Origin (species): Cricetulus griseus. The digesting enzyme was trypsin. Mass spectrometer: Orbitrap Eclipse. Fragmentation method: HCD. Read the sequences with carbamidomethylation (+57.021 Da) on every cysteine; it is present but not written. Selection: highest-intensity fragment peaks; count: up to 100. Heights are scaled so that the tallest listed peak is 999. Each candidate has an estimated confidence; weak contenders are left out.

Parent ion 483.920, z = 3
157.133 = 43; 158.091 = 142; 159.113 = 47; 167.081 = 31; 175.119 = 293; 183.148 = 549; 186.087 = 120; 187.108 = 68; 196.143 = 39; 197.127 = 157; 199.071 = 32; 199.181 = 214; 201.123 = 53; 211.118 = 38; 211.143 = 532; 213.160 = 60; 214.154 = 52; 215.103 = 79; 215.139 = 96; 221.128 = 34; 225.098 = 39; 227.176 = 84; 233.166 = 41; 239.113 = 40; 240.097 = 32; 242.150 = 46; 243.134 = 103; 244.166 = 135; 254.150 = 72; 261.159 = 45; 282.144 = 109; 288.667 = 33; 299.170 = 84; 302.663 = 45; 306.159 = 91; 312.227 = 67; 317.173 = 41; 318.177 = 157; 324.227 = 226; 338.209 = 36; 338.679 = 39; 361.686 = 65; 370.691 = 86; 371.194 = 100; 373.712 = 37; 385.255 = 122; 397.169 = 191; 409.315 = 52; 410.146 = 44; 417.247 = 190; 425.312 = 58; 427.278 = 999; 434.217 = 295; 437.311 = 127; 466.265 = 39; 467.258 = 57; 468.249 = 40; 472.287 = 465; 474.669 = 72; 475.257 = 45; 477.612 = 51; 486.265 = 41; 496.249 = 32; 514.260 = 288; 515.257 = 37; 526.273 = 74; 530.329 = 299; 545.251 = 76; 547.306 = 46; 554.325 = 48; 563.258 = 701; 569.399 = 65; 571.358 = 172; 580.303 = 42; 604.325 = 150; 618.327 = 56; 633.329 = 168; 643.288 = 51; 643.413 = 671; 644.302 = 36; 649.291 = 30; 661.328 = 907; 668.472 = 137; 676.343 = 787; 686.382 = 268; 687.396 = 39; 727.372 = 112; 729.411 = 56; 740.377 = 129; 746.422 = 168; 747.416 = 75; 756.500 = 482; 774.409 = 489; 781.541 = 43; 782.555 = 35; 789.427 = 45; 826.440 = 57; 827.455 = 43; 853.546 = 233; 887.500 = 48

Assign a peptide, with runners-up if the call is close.
1. ERVEFILEQMR - high

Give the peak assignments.
175.119 (y(1)), 306.159 (y(2)), 434.217 (y(3)), 563.258 (y(4)), 676.343 (y(5)), 338.679 (y(5)^2), 789.427 (y(6)), 514.260 (b(4)), 661.328 (b(5)), 774.409 (b(6)), 887.500 (b(7)), 158.091 (y(1)-NH3), 545.251 (y(4)-H2O), 496.249 (b(4)-H2O), 644.302 (b(5)-NH3), 486.265 (a(4)), 746.422 (a(6)), 371.194 (int(LEQ))

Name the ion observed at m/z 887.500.
m/z 887.500 is identified as b(7), representing the first 7 residues (ERVEFIL), charge 1+.

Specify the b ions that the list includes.
b4, b5, b6 and b7.

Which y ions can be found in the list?
y1, y2, y3, y4, y5 and y6.